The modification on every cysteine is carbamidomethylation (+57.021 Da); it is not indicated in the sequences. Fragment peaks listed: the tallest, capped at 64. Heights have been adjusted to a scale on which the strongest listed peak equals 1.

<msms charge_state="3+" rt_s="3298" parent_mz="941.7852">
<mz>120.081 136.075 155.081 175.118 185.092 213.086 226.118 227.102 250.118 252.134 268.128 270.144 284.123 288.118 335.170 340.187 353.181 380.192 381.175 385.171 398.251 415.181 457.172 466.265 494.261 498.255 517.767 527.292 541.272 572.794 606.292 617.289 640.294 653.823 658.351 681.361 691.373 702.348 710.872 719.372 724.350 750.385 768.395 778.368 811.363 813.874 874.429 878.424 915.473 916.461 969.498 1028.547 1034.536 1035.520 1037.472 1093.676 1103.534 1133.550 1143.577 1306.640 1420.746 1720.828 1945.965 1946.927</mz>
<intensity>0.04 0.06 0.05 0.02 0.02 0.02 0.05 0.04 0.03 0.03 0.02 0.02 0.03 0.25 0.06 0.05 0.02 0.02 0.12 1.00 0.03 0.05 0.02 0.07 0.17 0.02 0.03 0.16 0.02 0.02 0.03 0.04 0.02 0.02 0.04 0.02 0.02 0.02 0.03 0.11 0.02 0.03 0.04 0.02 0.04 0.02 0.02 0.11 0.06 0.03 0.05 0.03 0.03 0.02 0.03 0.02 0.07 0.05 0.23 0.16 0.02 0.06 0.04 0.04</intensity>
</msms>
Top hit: RGLAEPGSFLDYPSTEPQPGPELPPGD, probability 99%
Modified residues: none | Monoisotopic mass: 2822.3399 Da | Mass error: -2.2 ppm | Bond coverage: 15 of 26 | Protein's organism: Homo sapiens | Precursor neutral mass: 2822.334 Da
Identified fragments:
m/z 120.081: imm(F)
m/z 136.075: imm(Y)
m/z 155.081: PG internal
m/z 185.092: PS internal
m/z 226.118: PQ internal
m/z 227.102: EP internal
m/z 252.134: PGP internal
m/z 284.123: EPG internal
m/z 288.118: y3
m/z 340.187: PEL internal
m/z 380.192: PQPG internal
m/z 381.175: PGPE internal
m/z 385.171: y4
m/z 398.251: b4
m/z 415.181: PSTE internal
m/z 494.261: PGPEL internal
m/z 498.255: y5
m/z 527.292: b5
m/z 617.289: PGSFLD internal
m/z 640.294: PSTEPQ internal
m/z 653.823: b12++
m/z 681.361: b7
m/z 702.348: b13++
m/z 724.350: y7
m/z 750.385: b8-H2O
m/z 768.395: b8
m/z 878.424: y9
m/z 915.473: b9
m/z 1028.547: b10
m/z 1103.534: y11
m/z 1143.577: b11
m/z 1306.640: b12
m/z 1720.828: b16

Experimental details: Derived from Homo sapiens. The fragments were produced by HCD.